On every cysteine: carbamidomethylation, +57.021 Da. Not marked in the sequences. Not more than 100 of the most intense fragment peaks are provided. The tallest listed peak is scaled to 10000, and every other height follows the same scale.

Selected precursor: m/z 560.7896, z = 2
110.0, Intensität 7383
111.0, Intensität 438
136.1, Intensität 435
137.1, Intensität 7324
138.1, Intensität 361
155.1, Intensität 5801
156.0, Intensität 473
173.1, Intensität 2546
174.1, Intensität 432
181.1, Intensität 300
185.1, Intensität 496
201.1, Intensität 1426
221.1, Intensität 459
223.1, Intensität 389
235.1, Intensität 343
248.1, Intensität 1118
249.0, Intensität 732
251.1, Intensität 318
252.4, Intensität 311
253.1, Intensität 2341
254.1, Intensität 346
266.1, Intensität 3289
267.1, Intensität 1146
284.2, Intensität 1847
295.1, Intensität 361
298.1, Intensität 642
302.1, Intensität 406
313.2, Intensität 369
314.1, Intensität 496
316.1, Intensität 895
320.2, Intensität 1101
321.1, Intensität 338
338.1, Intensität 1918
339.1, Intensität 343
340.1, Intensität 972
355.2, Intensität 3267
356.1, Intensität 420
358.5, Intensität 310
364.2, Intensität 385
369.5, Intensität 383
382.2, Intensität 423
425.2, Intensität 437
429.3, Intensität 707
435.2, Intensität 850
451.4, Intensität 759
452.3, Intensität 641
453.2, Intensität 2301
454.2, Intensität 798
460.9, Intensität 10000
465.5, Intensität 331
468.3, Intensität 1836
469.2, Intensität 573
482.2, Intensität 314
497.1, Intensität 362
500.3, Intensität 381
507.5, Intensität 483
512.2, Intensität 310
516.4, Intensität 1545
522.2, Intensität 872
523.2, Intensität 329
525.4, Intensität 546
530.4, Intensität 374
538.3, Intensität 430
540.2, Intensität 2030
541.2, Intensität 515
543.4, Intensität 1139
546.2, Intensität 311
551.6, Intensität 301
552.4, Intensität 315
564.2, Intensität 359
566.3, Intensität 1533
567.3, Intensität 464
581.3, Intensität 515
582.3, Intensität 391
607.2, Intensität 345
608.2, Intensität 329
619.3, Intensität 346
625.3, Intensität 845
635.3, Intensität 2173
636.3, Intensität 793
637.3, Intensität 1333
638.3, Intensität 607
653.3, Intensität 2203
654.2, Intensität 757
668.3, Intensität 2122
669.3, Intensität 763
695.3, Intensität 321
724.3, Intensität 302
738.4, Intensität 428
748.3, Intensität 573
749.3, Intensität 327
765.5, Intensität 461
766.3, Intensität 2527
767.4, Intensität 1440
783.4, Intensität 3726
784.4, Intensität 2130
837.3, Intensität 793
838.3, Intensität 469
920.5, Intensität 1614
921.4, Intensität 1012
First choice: AEHDSILAEK[Label:13C(6)15N(2)]
Est. probability: 99%
Mods: a heavy SILAC label on K10 | Elemental formula: C41[13C]6H77N11[15N]2O18 | Calculated monoisotopic mass: 1119.5652 Da | Mass error: -0.4 ppm | Cleavages seen: 8 of 9 | Species: Homo sapiens
What each peak is: {"y1": 155.1, "y2": 284.2, "y3": 355.2, "y4": 468.3, "y5": 581.3, "y6": 668.3, "y7": 783.4, "y8": 920.5, "y8++": 460.9, "b2": 201.1, "b3": 338.1, "b4": 453.2, "b5": 540.2, "b6": 653.3, "b7": 766.3, "b8": 837.3, "y1-H2O": 137.1, "y2-H2O": 266.1, "y7-H2O": 765.5, "y9-H2O++": 516.4, "b3-H2O": 320.2, "b4-H2O": 435.2, "b5-H2O": 522.2, "b6-H2O": 635.3, "b7-H2O": 748.3, "a2": 173.1, "a4": 425.2, "a6": 625.3, "a7": 738.4, "imm. H": 110.0, "y3 13C": 356.1, "b4 13C": 454.2, "y4 13C": 469.2, "b5-H2O 13C": 523.2, "b5 13C": 541.2, "b6-H2O 13C": 636.3, "b6 13C": 654.2, "y6 13C": 669.3, "b7-H2O 13C": 749.3, "b7 13C": 767.4, "y7 13C": 784.4, "b8 13C": 838.3, "y8 13C": 921.4}

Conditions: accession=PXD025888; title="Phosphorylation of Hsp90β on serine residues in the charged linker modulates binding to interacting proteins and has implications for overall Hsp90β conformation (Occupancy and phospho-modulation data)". The sample derives from Homo sapiens. Spectra from Orbitrap Fusion. Fragment masses are of low resolution, good to about 0.5 m/z.